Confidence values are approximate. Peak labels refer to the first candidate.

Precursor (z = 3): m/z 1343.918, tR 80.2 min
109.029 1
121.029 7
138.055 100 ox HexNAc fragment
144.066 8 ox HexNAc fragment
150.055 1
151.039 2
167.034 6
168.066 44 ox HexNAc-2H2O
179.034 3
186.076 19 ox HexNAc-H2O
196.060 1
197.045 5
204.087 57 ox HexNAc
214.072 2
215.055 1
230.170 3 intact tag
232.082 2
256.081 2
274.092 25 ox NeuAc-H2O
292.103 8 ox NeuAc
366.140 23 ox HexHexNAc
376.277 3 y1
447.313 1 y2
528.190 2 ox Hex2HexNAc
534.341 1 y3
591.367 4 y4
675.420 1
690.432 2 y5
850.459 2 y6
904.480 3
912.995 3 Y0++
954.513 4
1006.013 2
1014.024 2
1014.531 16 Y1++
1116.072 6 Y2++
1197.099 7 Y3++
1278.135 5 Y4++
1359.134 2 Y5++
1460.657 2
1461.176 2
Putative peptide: [TMT6plex]-N[Glycan:HexNAc4Hex5NeuAc2]SSLC[Carbamidomethyl]ALC[Carbamidomethyl]VGSAK[TMT6plex]
Chance of being right: 0.90
Alternatives: none in contention
PTMs: a TMT 6/10/11-plex tag on the N-terminus, an N-glycan of composition HexNAc4Hex5NeuAc2 on N1, carbamidomethylation on C5, carbamidomethylation on C8 and a TMT 6/10/11-plex tag on K13
Formula: C154[13C]8H271N25[15N]2O85S2
Monoisotopic mass: 4028.7364 Da
Share of listed intensity explained: 88%
Protein match: Serotransferrin (TF, A0ABI7XZV6)
Order not shown by the fragments: N1-L7

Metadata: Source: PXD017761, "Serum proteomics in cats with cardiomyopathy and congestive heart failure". Sample organism: Felis catus. Conditions of this sample: material: serum. Proteolysis: trypsin. The measurements were made on Q Exactive.